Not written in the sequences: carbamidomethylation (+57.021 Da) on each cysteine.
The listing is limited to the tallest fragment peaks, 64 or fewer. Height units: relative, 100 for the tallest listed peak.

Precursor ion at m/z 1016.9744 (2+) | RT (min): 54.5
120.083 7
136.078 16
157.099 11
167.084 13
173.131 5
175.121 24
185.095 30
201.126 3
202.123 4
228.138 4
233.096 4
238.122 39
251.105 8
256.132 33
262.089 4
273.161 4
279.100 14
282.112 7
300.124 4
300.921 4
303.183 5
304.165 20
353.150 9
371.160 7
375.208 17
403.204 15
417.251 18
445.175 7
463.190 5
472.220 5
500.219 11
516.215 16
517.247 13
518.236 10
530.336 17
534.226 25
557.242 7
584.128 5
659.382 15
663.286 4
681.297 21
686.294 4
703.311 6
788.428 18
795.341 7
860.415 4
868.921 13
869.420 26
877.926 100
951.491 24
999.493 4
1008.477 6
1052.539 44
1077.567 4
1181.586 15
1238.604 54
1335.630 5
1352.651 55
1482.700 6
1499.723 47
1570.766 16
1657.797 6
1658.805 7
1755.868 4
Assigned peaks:
120.083 imm(F)
136.078 imm(Y)
157.099 internal PS-CO
167.084 internal PS-H2O
175.121 y1
185.095 internal PS
238.122 internal PSA-H2O
251.105 a2
256.132 internal PSA
279.100 b2
282.112 internal DPS-H2O
300.124 internal DPS
304.165 y2
371.160 internal DPSA
403.204 internal PSAF
417.251 y3
445.175 b4-H2O
463.190 b4
516.215 b5-H2O
517.247 internal PSAFN
530.336 y4
534.226 b5
659.382 y5
663.286 b6-H2O
681.297 b6
788.428 y6
795.341 b7
868.921 y15-H2O++
869.420 y15-NH3++
877.926 y15++
951.491 y7
1052.539 y8
1181.586 y9
1238.604 y10
1335.630 y11-NH3
1352.651 y11
1482.700 y12-NH3
1499.723 y12
1570.766 y13
1657.797 y14
1658.805 y14 iso1
ID: YDPSAFNGETYEELIER
ID confidence: 99%
Alternative assignments: nothing close
Modified residues: none | Molecular formula: C90H129N21O33 | Theoretical neutral mass: 2031.9062 Da | Matched intensity: 86% | Backbone bonds with an ion: 15 of 16 | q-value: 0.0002 | Observed mass: 2031.934 Da | Order not shown by the fragments: Y1-D2

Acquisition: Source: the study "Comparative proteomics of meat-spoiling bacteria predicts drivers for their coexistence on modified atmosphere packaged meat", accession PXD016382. Recorded for this sample: material: bacterial cells; medium: meat simulation medium; time: exponential growth phase. The protease used was trypsin. Mass spectrometer: Q Exactive HF-X. Fragmentation method: HCD.